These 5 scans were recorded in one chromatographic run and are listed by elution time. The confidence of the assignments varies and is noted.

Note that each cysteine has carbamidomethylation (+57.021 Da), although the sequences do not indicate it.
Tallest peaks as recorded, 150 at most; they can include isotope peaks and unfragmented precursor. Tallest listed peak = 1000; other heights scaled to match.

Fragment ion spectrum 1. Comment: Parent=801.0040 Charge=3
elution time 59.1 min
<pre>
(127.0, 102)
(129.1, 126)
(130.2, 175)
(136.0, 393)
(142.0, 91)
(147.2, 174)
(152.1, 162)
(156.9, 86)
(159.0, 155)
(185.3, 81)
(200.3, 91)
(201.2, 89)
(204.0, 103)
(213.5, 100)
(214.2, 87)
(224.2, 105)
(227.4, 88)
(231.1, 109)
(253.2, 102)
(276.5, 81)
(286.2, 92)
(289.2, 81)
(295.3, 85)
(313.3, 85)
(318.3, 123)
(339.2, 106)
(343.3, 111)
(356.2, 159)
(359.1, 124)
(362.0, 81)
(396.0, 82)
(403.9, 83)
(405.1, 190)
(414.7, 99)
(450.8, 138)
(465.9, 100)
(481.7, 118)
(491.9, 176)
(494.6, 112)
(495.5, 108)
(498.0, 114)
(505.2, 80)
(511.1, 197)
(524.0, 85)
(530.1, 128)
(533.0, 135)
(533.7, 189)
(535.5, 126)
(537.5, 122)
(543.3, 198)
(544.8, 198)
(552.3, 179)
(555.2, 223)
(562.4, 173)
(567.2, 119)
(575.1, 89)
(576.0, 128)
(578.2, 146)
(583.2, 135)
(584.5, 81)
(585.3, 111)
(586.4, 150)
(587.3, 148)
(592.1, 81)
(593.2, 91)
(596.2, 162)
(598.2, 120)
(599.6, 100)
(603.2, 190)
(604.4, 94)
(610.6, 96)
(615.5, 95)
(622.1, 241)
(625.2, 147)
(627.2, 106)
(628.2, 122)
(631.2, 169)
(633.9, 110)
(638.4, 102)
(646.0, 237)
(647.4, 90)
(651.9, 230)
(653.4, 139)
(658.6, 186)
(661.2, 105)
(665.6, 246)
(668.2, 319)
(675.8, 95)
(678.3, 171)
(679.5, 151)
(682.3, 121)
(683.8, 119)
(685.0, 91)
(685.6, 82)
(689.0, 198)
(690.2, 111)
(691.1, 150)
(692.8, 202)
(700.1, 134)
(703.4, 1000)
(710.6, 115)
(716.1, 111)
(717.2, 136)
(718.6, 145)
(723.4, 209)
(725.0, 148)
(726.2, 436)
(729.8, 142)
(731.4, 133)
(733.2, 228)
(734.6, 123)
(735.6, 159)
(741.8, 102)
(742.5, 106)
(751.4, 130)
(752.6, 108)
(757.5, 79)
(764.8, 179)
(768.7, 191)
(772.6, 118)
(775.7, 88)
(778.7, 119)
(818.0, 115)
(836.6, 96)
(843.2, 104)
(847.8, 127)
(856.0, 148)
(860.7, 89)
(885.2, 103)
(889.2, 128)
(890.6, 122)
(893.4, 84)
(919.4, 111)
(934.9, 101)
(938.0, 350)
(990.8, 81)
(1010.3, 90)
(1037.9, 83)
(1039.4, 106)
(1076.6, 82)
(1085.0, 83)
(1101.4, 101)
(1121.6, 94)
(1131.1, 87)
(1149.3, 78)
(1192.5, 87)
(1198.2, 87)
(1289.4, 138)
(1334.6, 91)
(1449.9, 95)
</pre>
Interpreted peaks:
147.2 → y1
405.1 → y3
682.3 → y12++
726.2 → y13++
1121.6 → y21++
159.0 → b2
890.6 → b18++
919.4 → y8-H3PO4
Peptide call: ASGSSNDSFPSSASTTKS[Phospho]ESEEK at M+1 (confidence 65%); or ASGSSNDSFPSSASTTKSES[Phospho]EEK at M+1 (confidence 15%); or ASGSSNDSFPSSASTT[Phospho]KSESEEK at M+1 (confidence 5%)
Observed mass: 2399.990 Da (M+1 peak)

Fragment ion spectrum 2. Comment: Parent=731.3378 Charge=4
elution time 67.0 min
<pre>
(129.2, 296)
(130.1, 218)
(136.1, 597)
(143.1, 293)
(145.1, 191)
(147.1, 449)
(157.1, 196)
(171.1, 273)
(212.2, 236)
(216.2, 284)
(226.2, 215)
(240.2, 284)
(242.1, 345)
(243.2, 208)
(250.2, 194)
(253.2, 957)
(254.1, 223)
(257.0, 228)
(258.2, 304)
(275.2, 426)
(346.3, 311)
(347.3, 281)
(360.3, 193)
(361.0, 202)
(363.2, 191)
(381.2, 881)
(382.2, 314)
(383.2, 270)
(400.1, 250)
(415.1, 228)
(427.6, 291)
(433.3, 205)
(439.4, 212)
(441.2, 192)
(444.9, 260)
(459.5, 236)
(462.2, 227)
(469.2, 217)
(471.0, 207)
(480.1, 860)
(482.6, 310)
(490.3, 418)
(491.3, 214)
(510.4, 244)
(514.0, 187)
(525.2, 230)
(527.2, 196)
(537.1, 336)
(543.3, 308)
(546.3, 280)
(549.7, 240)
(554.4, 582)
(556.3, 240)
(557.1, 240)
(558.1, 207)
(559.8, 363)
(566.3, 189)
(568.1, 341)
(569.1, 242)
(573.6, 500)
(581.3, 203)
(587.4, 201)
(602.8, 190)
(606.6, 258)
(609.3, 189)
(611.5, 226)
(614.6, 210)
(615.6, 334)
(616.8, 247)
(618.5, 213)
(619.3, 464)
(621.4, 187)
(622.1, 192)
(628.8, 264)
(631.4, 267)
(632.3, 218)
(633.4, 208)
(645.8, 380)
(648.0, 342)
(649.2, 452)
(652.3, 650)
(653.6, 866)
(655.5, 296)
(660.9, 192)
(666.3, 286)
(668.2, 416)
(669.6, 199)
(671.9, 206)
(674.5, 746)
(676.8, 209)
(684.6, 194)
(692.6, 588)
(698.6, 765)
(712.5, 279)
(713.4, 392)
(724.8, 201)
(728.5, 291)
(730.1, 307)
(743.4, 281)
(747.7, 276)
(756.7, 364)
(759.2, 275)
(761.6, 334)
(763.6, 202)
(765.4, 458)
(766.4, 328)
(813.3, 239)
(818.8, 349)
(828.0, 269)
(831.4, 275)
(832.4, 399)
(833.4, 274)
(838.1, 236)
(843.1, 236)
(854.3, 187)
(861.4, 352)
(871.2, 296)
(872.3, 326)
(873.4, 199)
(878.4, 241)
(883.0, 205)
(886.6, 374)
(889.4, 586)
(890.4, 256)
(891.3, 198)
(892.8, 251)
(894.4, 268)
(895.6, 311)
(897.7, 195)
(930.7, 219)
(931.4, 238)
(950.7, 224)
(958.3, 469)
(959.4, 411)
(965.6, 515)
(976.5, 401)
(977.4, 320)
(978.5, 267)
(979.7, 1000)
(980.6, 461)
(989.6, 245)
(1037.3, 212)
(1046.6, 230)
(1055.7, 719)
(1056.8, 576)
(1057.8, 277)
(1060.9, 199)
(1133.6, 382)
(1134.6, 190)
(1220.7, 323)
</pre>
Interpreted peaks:
147.1 → y1
275.2 → y2
346.3 → y3
459.5 → y4
674.5 → y6
832.4 → y8
889.4 → y9
976.5 → y10
843.1 → y16++
648.0 → y18+++
253.2 → b2
381.2 → b3
652.3 → b6
765.4 → b7
894.4 → b8
619.3 → b11++
886.6 → b15++
1046.6 → y11-NH3
363.2 → b3-H2O
462.2 → b4-H2O
382.2 → b3 M+1
833.4 → y8 M+1
890.4 → y9 M+1
977.4 → y10 M+1
Peptide call: DHQVGDLESQQRS[Phospho]PNSSSGGTTNIAQK at M+1 (confidence 45%); or DHQVGDLES[Phospho]QQRSPNSSSGGTTNIAQK at M+1 (confidence 40%); or DHQVGDLESQQRSPNS[Phospho]SSGGTTNIAQK at M+1 (confidence 5%); or DHQVGDLESQQRSPNSS[Phospho]SGGTTNIAQK at M+1 (confidence 5%)
Observed mass: 2921.322 Da (M+1 peak)

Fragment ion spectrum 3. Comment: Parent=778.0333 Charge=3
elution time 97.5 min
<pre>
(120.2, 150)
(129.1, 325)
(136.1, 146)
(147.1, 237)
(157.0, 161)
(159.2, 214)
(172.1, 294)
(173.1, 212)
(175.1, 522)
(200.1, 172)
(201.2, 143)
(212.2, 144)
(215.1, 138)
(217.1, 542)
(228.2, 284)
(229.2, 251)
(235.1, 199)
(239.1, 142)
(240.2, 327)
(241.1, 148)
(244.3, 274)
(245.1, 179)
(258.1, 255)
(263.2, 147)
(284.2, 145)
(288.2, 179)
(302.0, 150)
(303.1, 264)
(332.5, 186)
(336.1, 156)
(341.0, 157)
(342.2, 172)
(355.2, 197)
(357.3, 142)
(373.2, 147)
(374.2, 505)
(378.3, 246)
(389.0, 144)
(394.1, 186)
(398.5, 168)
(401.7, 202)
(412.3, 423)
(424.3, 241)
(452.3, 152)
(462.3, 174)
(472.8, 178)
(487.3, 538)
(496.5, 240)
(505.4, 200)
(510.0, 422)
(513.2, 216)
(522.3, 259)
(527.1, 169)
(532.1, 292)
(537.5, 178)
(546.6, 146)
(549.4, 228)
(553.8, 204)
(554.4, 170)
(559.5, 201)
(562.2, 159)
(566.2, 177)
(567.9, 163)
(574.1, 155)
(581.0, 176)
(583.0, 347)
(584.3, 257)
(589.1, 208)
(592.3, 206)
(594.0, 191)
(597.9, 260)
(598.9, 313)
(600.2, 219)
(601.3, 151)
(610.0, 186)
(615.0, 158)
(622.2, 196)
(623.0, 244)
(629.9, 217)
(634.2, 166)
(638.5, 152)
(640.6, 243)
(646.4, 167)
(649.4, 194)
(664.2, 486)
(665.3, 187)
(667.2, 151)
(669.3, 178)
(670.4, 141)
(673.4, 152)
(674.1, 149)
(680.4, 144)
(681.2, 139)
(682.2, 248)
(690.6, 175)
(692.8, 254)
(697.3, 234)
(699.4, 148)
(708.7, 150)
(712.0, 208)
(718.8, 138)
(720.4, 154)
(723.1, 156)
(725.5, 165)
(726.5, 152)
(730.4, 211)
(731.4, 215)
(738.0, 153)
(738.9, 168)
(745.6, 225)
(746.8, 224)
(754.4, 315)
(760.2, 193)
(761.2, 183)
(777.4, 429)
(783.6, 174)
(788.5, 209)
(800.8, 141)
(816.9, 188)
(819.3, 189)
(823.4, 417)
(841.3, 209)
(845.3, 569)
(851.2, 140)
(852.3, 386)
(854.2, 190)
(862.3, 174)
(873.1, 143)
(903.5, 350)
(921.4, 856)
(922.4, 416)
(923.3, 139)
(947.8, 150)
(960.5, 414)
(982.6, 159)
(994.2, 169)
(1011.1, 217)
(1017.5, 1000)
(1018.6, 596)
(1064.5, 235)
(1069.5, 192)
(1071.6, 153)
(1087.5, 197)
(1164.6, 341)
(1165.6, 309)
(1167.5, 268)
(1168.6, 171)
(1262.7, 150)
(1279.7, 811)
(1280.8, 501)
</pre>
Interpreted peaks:
175.1 → y1
303.1 → y2
374.2 → y3
487.3 → y4
730.4 → y6
845.3 → y7
960.5 → y8
1017.5 → y9
1164.6 → y10
583.0 → y10++
1279.7 → y11
228.2 → b2
510.0 → b4
682.2 → b6
852.3 → b8
1167.5 → b11
357.3 → y3-NH3
412.3 → b4-H3PO4
664.2 → b6-H2O
754.4 → b8-H3PO4
921.4 → b9-H2O
1069.5 → b11-H3PO4
129.1 → a1
697.3 → b7-H3PO4 or y12++
665.3 → b6-H2O M+1
922.4 → b9-H2O M+1
1018.6 → y9 M+1
1165.6 → y10 M+1
1168.6 → b11 M+1
1280.8 → y11 M+1
Peptide call: RAS[Phospho]DATLGSIDFGDDENIAKR at M+1 (confidence 99%)
Theoretical neutral mass: 2330.0540 Da
Intensity explained: 34%
Observed mass: 2331.078 Da (M+1 peak)

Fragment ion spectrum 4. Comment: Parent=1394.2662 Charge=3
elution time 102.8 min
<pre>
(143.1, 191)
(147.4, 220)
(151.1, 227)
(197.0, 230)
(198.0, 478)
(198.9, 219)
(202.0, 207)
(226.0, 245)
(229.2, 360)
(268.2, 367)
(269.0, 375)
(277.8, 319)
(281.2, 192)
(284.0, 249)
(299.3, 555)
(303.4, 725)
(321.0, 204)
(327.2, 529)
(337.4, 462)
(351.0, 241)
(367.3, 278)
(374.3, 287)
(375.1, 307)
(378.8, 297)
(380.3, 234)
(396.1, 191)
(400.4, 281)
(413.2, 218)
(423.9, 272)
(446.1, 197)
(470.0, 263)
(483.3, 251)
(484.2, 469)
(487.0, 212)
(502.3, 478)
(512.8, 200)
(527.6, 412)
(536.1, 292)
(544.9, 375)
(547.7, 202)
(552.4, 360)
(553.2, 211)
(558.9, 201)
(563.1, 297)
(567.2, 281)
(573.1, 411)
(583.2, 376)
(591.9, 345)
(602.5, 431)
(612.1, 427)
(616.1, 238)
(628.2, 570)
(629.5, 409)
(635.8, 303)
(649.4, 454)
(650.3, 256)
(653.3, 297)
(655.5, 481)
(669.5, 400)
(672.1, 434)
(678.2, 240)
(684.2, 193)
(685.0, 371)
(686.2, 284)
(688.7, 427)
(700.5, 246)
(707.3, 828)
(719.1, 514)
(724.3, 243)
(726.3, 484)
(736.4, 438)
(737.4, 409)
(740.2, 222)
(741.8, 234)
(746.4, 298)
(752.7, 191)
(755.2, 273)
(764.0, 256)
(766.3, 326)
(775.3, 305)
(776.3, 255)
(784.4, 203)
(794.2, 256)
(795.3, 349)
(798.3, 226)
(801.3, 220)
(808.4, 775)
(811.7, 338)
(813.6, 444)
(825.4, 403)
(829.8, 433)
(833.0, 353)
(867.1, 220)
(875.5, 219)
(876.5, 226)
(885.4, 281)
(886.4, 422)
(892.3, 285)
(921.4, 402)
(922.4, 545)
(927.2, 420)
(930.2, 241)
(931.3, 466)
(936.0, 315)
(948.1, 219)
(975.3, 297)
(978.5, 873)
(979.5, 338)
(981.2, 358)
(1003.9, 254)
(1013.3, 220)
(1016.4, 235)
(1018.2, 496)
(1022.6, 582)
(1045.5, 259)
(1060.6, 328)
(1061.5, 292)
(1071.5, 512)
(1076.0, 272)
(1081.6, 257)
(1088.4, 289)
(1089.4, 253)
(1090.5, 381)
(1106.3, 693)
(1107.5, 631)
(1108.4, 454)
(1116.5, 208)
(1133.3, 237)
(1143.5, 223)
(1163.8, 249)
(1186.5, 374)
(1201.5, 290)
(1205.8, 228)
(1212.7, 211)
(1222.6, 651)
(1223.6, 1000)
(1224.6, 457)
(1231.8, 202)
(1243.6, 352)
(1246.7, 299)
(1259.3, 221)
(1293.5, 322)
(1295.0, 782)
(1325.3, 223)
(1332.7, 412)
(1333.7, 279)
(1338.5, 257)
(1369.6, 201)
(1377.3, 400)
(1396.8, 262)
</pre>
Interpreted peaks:
374.3 → y3
502.3 → y4
649.4 → y5
736.4 → y6
921.4 → y8
978.5 → y9
1107.5 → y10
1222.6 → y11
1293.5 → y12
1045.5 → b19++
484.2 → y4-H2O
650.3 → y5 M+1
979.5 → y9 M+1
1108.4 → y10 M+1
Peptide call: DTSNNNNSNVNDEDNDLLTQDN[Deamidated]NPQTADEGNASFQAQR (confidence 15%); or DTSNNNNSNVNDEDNDLLTQDNN[Deamidated]PQTADEGNASFQAQR (confidence 10%); or DTSNNNNSNVNDEDNDLLTQDNNPQ[Deamidated]TADEGNASFQAQR (confidence 5%); or DTSNNNNSNVNDEDNDLLTQ[Deamidated]DNNPQTADEGNASFQAQR (confidence 5%)
Observed mass: 4179.777 Da

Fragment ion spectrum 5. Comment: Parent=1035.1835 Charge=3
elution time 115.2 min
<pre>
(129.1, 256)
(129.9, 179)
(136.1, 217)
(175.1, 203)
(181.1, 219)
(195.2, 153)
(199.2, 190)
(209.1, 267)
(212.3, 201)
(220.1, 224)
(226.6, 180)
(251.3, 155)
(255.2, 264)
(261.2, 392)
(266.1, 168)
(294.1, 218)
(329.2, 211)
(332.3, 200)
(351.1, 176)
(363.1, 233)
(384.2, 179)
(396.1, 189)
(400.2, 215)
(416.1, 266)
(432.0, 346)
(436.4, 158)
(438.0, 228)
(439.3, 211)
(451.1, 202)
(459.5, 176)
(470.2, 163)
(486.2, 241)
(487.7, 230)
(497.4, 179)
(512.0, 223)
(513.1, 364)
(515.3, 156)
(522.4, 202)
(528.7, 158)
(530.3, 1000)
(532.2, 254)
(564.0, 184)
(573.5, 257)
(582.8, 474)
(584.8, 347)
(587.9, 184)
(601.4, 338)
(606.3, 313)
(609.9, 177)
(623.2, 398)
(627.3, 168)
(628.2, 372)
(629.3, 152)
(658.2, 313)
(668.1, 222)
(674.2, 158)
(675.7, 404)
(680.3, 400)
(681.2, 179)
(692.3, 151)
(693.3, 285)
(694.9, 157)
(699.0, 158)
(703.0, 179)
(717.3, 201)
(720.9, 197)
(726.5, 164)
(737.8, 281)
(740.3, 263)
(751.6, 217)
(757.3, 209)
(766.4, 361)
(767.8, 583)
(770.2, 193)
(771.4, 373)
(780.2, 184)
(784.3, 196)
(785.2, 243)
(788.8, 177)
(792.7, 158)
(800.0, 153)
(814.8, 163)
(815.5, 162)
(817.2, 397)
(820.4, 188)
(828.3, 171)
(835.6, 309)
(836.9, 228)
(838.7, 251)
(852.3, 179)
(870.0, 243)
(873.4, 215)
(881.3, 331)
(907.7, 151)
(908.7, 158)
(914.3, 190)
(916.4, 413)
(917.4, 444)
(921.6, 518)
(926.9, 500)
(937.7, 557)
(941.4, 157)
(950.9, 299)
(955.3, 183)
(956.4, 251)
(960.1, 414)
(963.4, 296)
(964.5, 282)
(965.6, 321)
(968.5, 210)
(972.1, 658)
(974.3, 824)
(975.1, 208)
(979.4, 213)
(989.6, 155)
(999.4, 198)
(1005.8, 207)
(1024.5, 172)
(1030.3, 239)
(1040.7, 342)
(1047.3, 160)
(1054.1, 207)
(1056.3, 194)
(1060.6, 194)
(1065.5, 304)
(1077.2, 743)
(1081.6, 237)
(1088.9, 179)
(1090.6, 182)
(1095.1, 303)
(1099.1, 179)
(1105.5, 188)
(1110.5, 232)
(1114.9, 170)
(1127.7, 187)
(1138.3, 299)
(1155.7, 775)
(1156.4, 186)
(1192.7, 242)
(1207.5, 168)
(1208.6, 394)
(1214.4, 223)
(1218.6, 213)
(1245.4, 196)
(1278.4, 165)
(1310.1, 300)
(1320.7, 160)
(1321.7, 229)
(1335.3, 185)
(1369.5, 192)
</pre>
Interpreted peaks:
261.2 → y2
332.3 → y3
530.3 → y5
757.3 → y7
784.3 → y14++
974.3 → y18++
209.1 → b2
601.4 → b5
658.2 → b6
771.4 → b7
999.4 → b9
1155.7 → b11
675.7 → b13++
817.2 → b16++
926.9 → b18++
181.1 → a2
136.1 → imm(Y)
Peptide call: HATQYGLNNGVPPVSPYGQAT[Phospho]INLPTANK at M+1 (confidence 50%); or HATQYGLNNGVPPVSPY[Phospho]GQATINLPTANK at M+1 (confidence 30%); or HATQYGLNNGVPPVS[Phospho]PYGQATINLPTANK at M+1 (confidence 15%)
Observed mass: 3102.529 Da (M+1 peak)

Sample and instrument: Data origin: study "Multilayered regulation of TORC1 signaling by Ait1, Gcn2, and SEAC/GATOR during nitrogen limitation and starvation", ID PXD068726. The material is from Saccharomyces cerevisiae. The study examines how the TORC1 regulators Ait1, Gcn2 and SEAC/GATOR tune TORC1 signalling in budding yeast as cells shift from glutamine to proline medium and then to complete nitrogen starvation. Phosphoproteomics, with total protein measured from the enrichment flow-through, is compared across mutant strains and nitrogen conditions. Proteins were subjected to digestion with trypsin. Instrument: Orbitrap Fusion Lumos. Fragment masses are of low resolution, good to about 0.5 m/z.